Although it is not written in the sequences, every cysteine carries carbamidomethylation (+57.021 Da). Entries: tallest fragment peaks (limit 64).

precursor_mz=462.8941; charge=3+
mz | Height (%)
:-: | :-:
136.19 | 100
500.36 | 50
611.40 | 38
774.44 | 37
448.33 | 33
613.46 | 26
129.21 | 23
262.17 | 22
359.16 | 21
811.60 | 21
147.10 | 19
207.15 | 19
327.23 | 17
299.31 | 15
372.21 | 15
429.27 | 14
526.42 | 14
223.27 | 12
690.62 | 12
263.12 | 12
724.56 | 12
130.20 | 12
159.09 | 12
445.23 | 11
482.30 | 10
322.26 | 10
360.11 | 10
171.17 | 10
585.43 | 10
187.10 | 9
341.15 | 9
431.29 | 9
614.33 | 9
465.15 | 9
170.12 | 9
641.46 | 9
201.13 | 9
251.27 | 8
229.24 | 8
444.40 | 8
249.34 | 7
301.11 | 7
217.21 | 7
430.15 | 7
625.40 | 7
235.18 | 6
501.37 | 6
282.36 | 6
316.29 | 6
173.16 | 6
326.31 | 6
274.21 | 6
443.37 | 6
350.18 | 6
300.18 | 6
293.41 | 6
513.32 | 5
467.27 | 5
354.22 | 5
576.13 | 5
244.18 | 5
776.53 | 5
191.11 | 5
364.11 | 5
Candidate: KGADAGIYYWDK
Conf.: 0.99
Other candidates: none close
PTMs: none
Mass error: -0.8 ppm
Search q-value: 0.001
Protein match: UvrABC system protein A (uvrA, Q46577)
Measured neutral mass: 1385.660 Da
What each peak is:
- imm. Y, 136.19
- b6, 500.36
- y4, 611.40
- y5, 774.44
- y3, 448.33
- b7, 613.46
- y1-H2O or b3++, 129.21
- y2, 262.17
- y1, 147.10
- b4, 372.21
- imm. W, 159.09
- b6-H2O, 482.30
- y3-NH3, 431.29
- b7 isotope, 614.33
- a3, 229.24
- y6++, 444.40
- b6 isotope, 501.37
- b5, 443.37
- b4-H2O, 354.22
- y2-H2O, 244.18
- b8, 776.53

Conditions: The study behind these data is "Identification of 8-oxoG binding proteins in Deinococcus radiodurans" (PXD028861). The sample was taken from Deinococcus radiodurans R1 = ATCC 13939 = DSM 20539. Conditions of this sample: strain: R1 (ATCC 13939); material: whole-cell lysate; genotype: wild type; treatment: 8-oxoG-modified RNA bait; medium: TGY; time: harvested at OD600 0.8; extract: RNA affinity pull-down eluate. For digestion, trypsin was used. The technique used to fragment the peptides was HCD. Expect fragment mass errors of up to 0.5 m/z.